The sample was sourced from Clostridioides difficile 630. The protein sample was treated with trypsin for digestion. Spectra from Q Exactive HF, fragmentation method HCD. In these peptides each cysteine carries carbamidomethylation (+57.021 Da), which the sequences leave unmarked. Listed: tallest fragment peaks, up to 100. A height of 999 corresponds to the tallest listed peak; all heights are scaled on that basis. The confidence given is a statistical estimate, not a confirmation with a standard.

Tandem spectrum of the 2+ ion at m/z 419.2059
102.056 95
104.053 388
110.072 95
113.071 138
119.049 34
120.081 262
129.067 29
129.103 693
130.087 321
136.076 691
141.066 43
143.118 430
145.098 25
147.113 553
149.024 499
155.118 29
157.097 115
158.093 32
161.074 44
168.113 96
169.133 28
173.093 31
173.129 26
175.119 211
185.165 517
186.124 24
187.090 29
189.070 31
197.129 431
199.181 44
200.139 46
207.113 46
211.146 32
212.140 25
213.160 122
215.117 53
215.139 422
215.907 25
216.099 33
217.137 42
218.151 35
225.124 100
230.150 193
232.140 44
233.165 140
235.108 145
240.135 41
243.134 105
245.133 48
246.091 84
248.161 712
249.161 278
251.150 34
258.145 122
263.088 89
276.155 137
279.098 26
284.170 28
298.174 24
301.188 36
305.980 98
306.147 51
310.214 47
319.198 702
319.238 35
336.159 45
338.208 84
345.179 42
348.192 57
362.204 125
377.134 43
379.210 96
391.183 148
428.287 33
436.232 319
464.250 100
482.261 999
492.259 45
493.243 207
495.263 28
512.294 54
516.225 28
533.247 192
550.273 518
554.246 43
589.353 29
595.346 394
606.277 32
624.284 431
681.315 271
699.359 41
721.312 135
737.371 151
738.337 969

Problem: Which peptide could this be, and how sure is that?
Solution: VGMNGFGR (0.99)

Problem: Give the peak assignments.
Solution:
  104.05 imm(M)
  120.08 imm(F)
  129.10 a2
  157.10 b2
  158.09 y1-NH3
  175.12 y1
  215.12 y2-NH3
  232.14 y2
  379.21 y3
  436.23 y4
  533.25 y5-NH3
  550.27 y5
  606.28 b6
  681.32 y6
  721.31 y7-NH3
  738.34 y7
Probably co-isolated: VLMMNTK (2+, m/z 418.72): y1 147.11, b2 213.16, y2 248.16, y3 362.20, y4 493.24, y5 624.28, y6 737.37